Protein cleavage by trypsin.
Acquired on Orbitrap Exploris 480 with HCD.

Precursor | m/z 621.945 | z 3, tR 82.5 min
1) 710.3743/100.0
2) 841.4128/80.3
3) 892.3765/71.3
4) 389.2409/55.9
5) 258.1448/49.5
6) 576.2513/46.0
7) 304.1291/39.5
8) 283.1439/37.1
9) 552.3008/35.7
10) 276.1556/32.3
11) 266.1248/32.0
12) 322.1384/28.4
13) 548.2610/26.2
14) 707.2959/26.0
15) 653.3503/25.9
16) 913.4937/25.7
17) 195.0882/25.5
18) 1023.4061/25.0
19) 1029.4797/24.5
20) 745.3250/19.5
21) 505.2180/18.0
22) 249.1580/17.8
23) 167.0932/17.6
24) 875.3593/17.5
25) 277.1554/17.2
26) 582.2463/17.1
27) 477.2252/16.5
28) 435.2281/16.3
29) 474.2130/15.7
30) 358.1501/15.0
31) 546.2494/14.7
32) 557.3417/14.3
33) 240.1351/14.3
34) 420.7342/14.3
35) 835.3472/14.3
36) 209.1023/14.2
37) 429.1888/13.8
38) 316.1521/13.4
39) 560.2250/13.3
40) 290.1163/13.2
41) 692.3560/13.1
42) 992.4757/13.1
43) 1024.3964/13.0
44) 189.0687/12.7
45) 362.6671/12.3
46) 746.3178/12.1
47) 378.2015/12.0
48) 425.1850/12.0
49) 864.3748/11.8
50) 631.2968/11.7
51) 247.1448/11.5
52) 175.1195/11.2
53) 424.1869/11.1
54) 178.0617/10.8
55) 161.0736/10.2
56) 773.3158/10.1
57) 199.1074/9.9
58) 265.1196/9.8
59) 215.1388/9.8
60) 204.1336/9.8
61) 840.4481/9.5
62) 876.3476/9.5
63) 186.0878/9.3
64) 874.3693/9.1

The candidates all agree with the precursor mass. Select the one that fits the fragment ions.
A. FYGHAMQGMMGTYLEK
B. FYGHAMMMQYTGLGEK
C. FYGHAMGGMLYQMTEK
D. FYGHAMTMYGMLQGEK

FYGHAMQGMMGTYLEK, choice A. b and y ions that find a matching peak: 13 for A, 5 for B, 4 for C and 5 for D.

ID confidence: confident, 99%
What each peak is:
161.0736: internal GM-CO
167.0932: internal GH-CO
186.0878: internal QG
189.0687: internal GM
195.0882: internal GH
209.1023: internal HA
249.1580: internal YL-CO
258.1448: y2-H2O
265.1196: internal TY
266.1248: internal GHA
276.1556: y2
277.1554: internal YL
283.1439: a2
290.1163: internal MGT
304.1291: internal GTY-H2O
322.1384: internal GTY
358.1501: internal YGH
378.2015: internal TYL
389.2409: y3
429.1888: internal YGHA
477.2252: a4
505.2180: b4
548.2610: a5
552.3008: y4
576.2513: b5
653.3503: y5
692.3560: y6-H2O
707.2959: b6
710.3743: y6
835.3472: b7
841.4128: y7
874.3693: b8-H2O
875.3593: b8-NH3
892.3765: b8
1023.4061: b9
1029.4797: y9